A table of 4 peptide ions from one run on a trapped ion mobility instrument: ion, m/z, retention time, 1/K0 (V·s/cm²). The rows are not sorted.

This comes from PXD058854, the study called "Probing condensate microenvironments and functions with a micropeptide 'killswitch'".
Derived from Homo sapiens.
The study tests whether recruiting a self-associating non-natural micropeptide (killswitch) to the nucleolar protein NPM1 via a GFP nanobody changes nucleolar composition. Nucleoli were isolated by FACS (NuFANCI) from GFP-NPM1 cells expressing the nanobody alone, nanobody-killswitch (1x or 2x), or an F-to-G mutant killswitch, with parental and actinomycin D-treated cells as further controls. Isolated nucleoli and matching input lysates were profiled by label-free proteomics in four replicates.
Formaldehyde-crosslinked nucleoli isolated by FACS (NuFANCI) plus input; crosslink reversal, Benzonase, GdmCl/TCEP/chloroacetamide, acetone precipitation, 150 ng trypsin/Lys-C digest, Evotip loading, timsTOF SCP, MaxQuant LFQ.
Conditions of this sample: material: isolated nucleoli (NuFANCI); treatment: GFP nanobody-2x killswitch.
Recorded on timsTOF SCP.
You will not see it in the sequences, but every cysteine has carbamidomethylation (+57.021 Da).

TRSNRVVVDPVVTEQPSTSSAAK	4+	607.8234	22.8	0.921
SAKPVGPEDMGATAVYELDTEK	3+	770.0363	38.2	1.048
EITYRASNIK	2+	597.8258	16.9	0.929
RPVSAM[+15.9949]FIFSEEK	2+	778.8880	33.6	1.047